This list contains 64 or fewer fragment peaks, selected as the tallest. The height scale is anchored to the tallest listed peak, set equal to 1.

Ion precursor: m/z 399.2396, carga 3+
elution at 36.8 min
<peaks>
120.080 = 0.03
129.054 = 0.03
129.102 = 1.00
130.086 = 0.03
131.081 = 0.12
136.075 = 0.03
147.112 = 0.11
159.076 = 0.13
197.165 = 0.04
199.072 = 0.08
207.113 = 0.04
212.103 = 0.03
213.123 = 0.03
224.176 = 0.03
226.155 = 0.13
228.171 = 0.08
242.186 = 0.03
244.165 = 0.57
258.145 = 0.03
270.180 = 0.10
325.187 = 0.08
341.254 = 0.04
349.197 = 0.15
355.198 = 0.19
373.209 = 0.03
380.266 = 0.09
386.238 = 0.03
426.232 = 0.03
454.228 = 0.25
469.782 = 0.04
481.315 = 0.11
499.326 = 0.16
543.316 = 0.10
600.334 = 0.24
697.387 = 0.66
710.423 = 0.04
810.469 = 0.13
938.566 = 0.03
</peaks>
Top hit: TGVKLPGGLEPK
Match probability: 0.99
Intensity explained: 90% | Backbone bonds with an ion: 10 of 11
Fragment annotation: 129.102 y1-18; 130.086 y1-17; 131.081 a2; 147.112 y1; 159.076 b2; 212.103 internal PGG; 226.155 y2-18; 228.171 internal VK; 242.186 internal KL; 244.165 y2; 258.145 b3; 325.187 internal LPGG; 341.254 internal VKL; 349.197 y7^2+; 355.198 y3-18; 373.209 y3; 386.238 b4; 454.228 internal PGGLE; 469.782 y9^2+; 481.315 b5-18; 499.326 b5; 543.316 y5; 600.334 y6; 697.387 y7; 710.423 b8; 810.469 y8; 938.566 y9

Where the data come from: The analysed material came from Canis lupus familiaris. Conditions of this sample: strain: MDCK; material: small extracellular vesicles (100,000 g pellet) from conditioned medium; medium: culture medium without fetal bovine serum. The digest was prepared with trypsin. For these measurements the instrument was Q Exactive.